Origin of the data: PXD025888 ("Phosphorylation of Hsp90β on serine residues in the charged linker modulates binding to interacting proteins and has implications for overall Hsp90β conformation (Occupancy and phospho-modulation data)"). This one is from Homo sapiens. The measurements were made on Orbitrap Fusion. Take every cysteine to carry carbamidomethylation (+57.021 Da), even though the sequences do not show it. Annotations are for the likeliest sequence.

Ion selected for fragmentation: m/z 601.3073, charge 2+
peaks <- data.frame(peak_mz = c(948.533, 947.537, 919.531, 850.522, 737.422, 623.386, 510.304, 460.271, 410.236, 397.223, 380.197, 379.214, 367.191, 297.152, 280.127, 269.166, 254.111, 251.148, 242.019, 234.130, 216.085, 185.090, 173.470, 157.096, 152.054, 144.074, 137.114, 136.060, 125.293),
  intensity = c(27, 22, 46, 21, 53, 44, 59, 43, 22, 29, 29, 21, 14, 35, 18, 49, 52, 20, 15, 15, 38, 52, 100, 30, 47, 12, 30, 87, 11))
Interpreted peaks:
| m/z | ion |
|---|---|
| 269.166 | y2 |
| 397.223 | y3 |
| 510.304 | y4 |
| 623.386 | y5 |
| 737.422 | y6 |
| 850.522 | y7 |
| 185.090 | b2 |
| 137.114 | y1-H2O |
| 379.214 | y3-H2O |
| 380.197 | y3-NH3 |
| 919.531 | y8-H3PO4 |
| 460.271 | y8-H3PO4^2 |
| 254.111 | b3-H3PO4 |
| 367.191 | b4-H3PO4 |
| 157.096 | a2 |
Proposed peptides:
1. SPS(+79.97)LNLLQNK(+8.01) (firm, 99%)
Modifications: phosphorylation on S3 and a heavy SILAC label on K10; Elemental formula: C42[13C]6H85N12[15N]2O19P; Calculated monoisotopic mass: 1200.5995 Da; Organism: Homo sapiens; Order taken from the database: S1-P2, N9-K10